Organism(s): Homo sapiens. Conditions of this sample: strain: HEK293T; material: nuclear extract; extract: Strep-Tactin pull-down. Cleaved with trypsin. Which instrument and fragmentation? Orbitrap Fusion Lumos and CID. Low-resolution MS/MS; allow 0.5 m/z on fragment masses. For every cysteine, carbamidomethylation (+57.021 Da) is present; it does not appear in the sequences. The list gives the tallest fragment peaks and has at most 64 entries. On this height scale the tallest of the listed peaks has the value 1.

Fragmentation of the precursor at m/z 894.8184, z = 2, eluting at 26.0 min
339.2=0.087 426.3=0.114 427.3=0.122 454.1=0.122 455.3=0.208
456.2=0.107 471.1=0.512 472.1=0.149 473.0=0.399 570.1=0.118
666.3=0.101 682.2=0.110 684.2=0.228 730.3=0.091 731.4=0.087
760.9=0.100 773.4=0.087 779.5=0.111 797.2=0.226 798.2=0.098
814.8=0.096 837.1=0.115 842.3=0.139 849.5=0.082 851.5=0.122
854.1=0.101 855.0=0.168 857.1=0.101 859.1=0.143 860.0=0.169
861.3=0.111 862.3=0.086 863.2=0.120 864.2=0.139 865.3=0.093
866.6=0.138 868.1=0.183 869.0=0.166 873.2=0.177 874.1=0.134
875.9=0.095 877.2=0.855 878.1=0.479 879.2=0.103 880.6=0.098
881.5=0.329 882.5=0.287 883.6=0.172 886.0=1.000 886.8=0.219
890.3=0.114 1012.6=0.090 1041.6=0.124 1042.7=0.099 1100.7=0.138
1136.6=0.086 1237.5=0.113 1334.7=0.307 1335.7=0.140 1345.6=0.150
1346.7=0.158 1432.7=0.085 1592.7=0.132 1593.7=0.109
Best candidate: (+42.01)-TTCFHPICCGSSCC
Certainty: fair, 80%
Precursor neutral mass: 1787.622 Da
Matched peaks: p-H2O 2+ at 886.0 | b7-H2O at 881.5 | b11-H2O isotope at 1346.7 | b11-H2O at 1345.6 | b8-H2O at 1041.6 | y5 at 570.1 | y7 at 890.3 | y3 at 426.3 | y10 at 1237.5 | b8-H2O isotope at 1042.7 | y6 at 730.3 | y2 at 339.2 | b12-H2O at 1432.7